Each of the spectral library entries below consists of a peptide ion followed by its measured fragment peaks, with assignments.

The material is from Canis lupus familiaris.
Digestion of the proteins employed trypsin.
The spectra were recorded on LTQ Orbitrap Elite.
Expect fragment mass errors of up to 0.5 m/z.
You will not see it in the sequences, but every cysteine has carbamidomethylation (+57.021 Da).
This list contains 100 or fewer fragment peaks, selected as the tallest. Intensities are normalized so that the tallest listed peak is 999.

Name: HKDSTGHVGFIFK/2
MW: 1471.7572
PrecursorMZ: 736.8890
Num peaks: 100
248.13 98 b2-H2O
266.20 140 b2
294.18 148 y2
346.38 150
364.27 96
436.64 129
480.24 75
487.49 77
488.43 83
498.29 79
516.36 143
519.85 268
533.34 136
534.18 89
555.30 108
569.34 78 b5
576.31 146
602.20 86
605.23 237
606.08 77
609.25 94 b6-NH3
611.09 221 y5
612.48 76
622.31 94
625.35 94
649.61 130
656.78 247
658.23 78
664.05 677 b12^2
668.32 999 y12^2
669.03 199
672.76 155
673.97 100
677.56 83
679.62 564
681.33 117
682.24 94
685.14 149
692.43 339
693.19 133
699.35 118
703.11 216
704.14 91
705.90 164
710.16 521 y6
710.97 162 y6 iso1
712.01 87
714.79 126
715.67 342
716.44 94
718.43 392
719.34 737
720.32 140
725.16 383
725.91 150
727.57 788 precursor-H2O^2
728.41 208
763.19 428 b7
766.68 101
781.53 118
790.20 86
846.60 207
847.70 239
862.32 328 b8
863.33 89 b8 iso1
881.12 118
884.73 212
889.45 394
890.39 145
894.29 181
920.84 145
930.69 78
938.56 314
939.45 77
946.87 601
983.52 90
984.73 116
992.20 83
993.93 92
1001.75 278
1002.55 213
1010.51 156
1011.25 118
1042.45 76
1058.77 85
1059.78 163
1066.37 93 b10
1067.52 76 b10 iso1
1092.57 361 y10
1093.77 127 y10 iso1
1161.61 106
1179.66 265 b11
1180.51 82 b11 iso1
1189.66 125
1207.54 764 y11
1208.65 264 y11 iso1
1227.59 81
1229.66 108
1327.61 102
1399.46 81
Confidence: 99%